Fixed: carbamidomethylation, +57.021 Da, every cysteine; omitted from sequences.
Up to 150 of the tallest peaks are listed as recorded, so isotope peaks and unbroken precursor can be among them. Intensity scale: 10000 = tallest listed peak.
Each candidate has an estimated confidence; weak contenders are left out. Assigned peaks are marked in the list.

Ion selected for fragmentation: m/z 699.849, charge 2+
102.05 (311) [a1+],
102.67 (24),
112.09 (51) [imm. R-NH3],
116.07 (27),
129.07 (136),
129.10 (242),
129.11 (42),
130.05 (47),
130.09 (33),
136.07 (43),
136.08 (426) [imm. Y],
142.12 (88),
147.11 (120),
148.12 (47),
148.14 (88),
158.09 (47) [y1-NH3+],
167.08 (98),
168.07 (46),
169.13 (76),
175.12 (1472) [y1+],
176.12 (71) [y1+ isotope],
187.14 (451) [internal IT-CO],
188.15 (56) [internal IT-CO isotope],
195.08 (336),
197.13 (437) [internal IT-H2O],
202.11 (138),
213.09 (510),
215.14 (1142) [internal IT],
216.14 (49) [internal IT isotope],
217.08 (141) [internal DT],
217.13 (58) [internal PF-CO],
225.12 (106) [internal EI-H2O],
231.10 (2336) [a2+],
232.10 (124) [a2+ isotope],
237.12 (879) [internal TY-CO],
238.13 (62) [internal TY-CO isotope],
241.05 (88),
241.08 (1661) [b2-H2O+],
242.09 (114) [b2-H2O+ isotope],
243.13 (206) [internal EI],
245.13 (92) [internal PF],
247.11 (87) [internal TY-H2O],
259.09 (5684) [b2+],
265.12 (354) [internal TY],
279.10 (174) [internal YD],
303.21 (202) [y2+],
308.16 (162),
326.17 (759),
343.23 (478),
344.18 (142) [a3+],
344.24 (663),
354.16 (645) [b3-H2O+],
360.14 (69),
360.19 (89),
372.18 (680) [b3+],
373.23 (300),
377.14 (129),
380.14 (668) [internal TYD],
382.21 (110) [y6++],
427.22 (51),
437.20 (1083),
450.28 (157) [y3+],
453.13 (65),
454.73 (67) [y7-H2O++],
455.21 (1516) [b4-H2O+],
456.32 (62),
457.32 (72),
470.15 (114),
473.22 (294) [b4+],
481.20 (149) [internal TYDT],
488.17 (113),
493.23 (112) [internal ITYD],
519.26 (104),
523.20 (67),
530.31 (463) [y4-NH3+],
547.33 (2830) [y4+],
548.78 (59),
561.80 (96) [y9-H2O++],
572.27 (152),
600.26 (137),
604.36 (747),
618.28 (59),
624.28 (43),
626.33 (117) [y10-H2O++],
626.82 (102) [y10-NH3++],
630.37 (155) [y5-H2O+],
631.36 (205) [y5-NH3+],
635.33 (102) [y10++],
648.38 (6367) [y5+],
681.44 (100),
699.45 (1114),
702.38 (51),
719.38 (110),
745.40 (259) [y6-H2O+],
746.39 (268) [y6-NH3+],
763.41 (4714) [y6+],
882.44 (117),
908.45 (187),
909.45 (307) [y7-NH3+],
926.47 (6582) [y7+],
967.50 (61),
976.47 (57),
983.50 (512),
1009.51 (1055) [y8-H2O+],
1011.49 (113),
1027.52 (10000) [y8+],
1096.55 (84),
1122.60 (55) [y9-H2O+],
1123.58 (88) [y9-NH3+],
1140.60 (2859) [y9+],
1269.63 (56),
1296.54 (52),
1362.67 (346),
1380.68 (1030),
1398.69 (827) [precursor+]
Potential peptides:
1. EEITYDTPFKR	99%
Mods: none; Molecular formula: C63H95N15O21; Matched intensity: 83%; Bond coverage: 10 of 10

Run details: The digest was prepared with trypsin. The data come from Orbitrap Fusion Lumos.